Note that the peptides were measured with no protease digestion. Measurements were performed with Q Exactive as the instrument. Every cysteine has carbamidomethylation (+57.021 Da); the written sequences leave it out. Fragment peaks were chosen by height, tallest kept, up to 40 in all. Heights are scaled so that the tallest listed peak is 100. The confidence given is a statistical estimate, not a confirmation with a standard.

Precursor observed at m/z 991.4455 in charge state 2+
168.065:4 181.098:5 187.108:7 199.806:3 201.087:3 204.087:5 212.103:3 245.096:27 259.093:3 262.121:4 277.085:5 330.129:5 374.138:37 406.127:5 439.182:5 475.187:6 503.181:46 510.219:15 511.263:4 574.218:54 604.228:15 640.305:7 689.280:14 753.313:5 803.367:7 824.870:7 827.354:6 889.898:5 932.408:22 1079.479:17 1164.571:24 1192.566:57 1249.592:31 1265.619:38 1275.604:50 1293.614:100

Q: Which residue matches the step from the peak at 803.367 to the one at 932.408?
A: gap=129.041; residue=glutamate (E); residue mass=129.043

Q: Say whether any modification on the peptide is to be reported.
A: Yes, the peptide has oxidation on M13.

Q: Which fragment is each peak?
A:
187.108  y2
689.280  y6
511.263  b5
640.305  b6
803.367  b7
932.408  b8
1079.479  b9
1192.566  b10
1293.614  b11
574.218  y5-H2O
1275.604  b11-H2O
824.870  b14-H2O^2
1164.571  a10
1265.619  a11
201.087  internal AE
245.096  internal PM(+15.99)
259.093  internal EE
277.085  internal M(+15.99)E
330.129  internal AEE
374.138  internal PM(+15.99)E
406.127  internal M(+15.99)EE
475.187  internal TPM(+15.99)E
503.181  internal PM(+15.99)EE

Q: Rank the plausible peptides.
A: GPRAEEYEFLTPM(+15.99)EEAP (confidence 0.99)